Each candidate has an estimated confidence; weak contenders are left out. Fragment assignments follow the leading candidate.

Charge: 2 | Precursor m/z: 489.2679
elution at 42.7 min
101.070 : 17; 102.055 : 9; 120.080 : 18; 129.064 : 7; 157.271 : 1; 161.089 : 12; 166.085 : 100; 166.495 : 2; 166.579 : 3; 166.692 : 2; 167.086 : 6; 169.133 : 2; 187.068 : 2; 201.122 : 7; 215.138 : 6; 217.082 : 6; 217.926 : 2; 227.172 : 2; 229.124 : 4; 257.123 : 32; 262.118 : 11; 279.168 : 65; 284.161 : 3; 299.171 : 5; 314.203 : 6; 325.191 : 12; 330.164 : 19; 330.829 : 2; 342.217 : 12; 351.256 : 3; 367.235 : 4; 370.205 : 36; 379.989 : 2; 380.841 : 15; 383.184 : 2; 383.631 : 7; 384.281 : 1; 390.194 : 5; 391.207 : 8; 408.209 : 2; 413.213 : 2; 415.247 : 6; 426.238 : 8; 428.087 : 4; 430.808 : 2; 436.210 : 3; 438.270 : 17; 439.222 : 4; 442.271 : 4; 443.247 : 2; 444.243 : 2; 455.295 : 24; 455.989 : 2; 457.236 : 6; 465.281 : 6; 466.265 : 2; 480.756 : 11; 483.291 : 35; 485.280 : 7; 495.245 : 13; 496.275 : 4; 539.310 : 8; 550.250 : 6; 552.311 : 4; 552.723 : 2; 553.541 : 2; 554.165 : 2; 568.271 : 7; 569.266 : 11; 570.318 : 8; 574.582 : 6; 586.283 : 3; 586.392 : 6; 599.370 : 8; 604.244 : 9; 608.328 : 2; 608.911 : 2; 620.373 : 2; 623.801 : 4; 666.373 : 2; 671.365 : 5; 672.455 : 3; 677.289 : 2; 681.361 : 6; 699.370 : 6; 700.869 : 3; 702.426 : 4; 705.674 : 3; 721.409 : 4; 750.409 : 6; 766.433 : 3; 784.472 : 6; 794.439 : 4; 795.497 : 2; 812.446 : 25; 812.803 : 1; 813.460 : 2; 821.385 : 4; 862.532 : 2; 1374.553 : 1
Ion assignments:
101.070 → a2
102.055 → imm(E)
120.080 → imm(F)
129.064 → b2
166.085 → y1
201.122 → internal LS
217.082 → internal SE
227.172 → internal LL
229.124 → a3
257.123 → b3
279.168 → y2
299.171 → internal GQL
314.203 → internal LLS
330.164 → internal LSE
370.205 → b4
390.194 → y3-H2O
408.209 → y3
443.247 → internal LLSE
455.295 → a5
465.281 → b5-H2O
466.265 → b5-NH3
480.756 → precursor-NH3^2
483.291 → b5
495.245 → y4
552.311 → b6-H2O
570.318 → b6
608.328 → y5
671.365 → a7
681.361 → b7-H2O
699.370 → b7
721.409 → y6
794.439 → b8-H2O
812.446 → b8
First choice: AGQLLSELF
Assignment confidence: 0.50
Not ruled out: AGQLISELF [0.50]
The sequence fits with Ile and with Leu.
Precursor neutral mass: 976.521 Da

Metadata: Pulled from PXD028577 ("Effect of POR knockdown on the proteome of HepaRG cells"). The sample under study is from Homo sapiens. Experimental condition: strain: HepaRG; material: differentiated HepaRG cells. The digestion used trypsin. Data were collected on 6550 iFunnel Q-TOF LC/MS.